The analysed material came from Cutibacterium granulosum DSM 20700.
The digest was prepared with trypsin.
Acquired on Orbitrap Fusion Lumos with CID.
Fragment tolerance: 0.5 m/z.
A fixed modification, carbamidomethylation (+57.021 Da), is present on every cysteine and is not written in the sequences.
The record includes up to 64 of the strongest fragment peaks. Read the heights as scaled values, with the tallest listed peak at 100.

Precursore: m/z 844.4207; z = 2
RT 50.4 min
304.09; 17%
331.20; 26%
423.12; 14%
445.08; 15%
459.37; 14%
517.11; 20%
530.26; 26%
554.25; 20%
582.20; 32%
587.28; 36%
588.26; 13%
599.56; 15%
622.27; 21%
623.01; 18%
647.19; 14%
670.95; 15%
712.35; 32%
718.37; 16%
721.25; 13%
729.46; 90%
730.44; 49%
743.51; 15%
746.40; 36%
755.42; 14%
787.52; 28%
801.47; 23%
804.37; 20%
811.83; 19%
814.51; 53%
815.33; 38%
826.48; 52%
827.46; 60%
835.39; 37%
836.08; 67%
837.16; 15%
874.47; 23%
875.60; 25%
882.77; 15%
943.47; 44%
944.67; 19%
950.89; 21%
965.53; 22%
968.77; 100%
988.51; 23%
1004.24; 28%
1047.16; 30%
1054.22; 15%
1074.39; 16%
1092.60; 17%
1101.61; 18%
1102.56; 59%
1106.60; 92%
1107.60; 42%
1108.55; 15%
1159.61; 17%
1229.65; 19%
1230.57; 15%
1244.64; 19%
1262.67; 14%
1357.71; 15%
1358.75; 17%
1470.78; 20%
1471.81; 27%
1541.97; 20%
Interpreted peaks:
331.20  y3 +LAK
459.37  y4 +Q
530.26  y5 +A
587.28  y6 +G
814.51  y8 +NL
943.47  y9 +E
1106.60  y10 +Y
622.27  y11^2+ +H
1358.75  y12 +D
445.08  b4
582.20  b5 +H
1229.65  b11
1357.71  b12 +Q
1470.78  b13 +L
554.25  a5
835.39  precursor-18^2+
588.26  y6 isotope
944.67  y9 isotope
1107.60  y10 isotope
1230.57  b11 isotope
Assignment: DLTDHYENLGAQLAK [high, 99%]
Modified residues: none
Elemental formula: C73H114N20O26
Theoretical neutral mass: 1686.8213 Da
Error: +3.3 ppm
Matched intensity: 32%
Cleavage: one end was not made by the enzyme
Order not shown by the fragments: D1-T3, N8-L9, A14-K15